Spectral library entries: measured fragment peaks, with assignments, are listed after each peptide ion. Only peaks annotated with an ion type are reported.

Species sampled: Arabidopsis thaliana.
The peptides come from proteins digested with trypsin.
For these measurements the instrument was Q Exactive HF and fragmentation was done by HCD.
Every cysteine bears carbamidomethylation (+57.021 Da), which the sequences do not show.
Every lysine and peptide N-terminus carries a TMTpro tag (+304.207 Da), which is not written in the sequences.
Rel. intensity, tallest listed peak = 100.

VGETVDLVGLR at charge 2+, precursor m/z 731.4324
productMz=557.376; rel=100; id=y5
productMz=905.487; rel=36; id=b6
productMz=175.119; rel=35; id=y1
productMz=1058.580; rel=23; id=y10
productMz=404.282; rel=19; id=b1
productMz=376.287; rel=14; id=a1
productMz=872.518; rel=12; id=y8
productMz=305.214; rel=12; id=tag ion
productMz=590.346; rel=10; id=b3
productMz=328.199; rel=9; id=y3-17
productMz=691.392; rel=9; id=b4
productMz=158.092; rel=9; id=y1-17
productMz=1018.571; rel=8; id=b7
productMz=345.224; rel=7; id=y3
productMz=444.292; rel=6; id=y4
productMz=672.402; rel=5; id=y6
productMz=143.118; rel=4; id=internal-GL-28
productMz=112.087; rel=4; id=immonium R-17
productMz=461.303; rel=4; id=b2
productMz=316.149; rel=4; id=internal-TVD
productMz=171.112; rel=4; id=internal-GL
productMz=271.176; rel=4; id=y2-17
productMz=1117.643; rel=4; id=b8
productMz=655.377; rel=4; id=y6-17
productMz=288.202; rel=4; id=y2
productMz=790.463; rel=4; id=b5
Assignment confidence: 99%

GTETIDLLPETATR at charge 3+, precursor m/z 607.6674
productMz=674.346; rel=100; id=y6
productMz=921.484; rel=72; id=b6
productMz=693.374; rel=41; id=b4
productMz=592.326; rel=39; id=b3
productMz=175.119; rel=33; id=y1
productMz=448.252; rel=26; id=y4
productMz=102.055; rel=17; id=immonium E
productMz=227.103; rel=13; id=internal-PE
productMz=229.118; rel=13; id=internal-ID
productMz=787.438; rel=12; id=y7
productMz=305.214; rel=12; id=tag ion
productMz=337.677; rel=11; id=y6(2+)
productMz=463.282; rel=10; id=b2
productMz=577.293; rel=10; id=y5
productMz=199.108; rel=10; id=internal-PE-28
productMz=330.165; rel=9; id=internal-TID
productMz=201.124; rel=9; id=internal-ID-28
productMz=1015.550; rel=8; id=y9
productMz=215.139; rel=7; id=internal-TI
productMz=328.151; rel=7; id=internal-PET
productMz=657.324; rel=7; id=y6-17
productMz=158.093; rel=6; id=y1-17
productMz=328.673; rel=6; id=y6-18(2+)
Assignment confidence: 99%